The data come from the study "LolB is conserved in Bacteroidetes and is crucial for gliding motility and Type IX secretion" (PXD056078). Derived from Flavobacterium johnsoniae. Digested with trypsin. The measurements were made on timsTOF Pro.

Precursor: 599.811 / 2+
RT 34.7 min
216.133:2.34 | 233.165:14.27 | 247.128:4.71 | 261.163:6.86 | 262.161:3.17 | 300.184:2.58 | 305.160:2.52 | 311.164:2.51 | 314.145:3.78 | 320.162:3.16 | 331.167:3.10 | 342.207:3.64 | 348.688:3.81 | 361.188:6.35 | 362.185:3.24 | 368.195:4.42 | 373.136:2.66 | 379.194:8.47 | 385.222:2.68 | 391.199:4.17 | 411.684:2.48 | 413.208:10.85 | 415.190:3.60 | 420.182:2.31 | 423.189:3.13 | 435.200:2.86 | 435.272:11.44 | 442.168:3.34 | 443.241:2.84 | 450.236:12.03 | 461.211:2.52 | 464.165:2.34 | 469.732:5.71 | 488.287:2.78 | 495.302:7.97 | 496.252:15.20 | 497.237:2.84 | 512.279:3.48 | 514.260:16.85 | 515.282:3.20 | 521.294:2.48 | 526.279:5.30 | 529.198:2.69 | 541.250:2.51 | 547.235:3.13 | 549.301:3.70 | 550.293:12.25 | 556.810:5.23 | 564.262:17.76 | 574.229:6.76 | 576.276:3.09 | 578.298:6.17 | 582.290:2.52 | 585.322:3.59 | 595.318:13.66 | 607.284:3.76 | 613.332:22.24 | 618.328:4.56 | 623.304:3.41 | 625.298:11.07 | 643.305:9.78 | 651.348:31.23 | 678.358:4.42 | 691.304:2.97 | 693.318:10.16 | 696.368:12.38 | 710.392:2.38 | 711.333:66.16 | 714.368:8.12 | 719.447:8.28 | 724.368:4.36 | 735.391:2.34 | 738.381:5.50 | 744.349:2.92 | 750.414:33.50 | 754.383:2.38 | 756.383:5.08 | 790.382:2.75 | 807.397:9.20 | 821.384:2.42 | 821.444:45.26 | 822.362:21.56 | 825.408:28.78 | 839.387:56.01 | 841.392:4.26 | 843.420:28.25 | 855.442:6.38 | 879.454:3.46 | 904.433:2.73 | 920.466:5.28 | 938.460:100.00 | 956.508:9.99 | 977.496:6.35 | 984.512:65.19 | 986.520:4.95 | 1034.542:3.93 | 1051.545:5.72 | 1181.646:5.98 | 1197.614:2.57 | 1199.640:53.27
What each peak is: 233.165 a2, 261.163 b2, 411.684 y7-NH3²⁺, 461.211 y8-NH3²⁺, 469.732 y8²⁺, 488.287 b4, 526.279 y9²⁺, 547.235 y5-NH3, 564.262 y5, 618.328 b5-NH3, 693.318 y6-H2O, 711.333 y6, 821.384 y7-H2O, 822.362 y7-NH3, 839.387 y7, 938.460 y8, 1051.545 y9
Interpretation: FIVQFNSDTK [99%]
Molecular formula: C55H83N13O17
Calculated mass: 1197.6030 Da
Protein's organism: Flavobacterium johnsoniae
Precursor neutral mass: 1197.607 Da
Order not fixed by the main ion series: N6-K10
Probable second peptide in the scan: SKYAVTDLFR (2+), giving 216.133 b2, 435.272 y3, 450.236 b4, 549.301 b5, 651.348 y5, 750.414 y6, 984.512 y8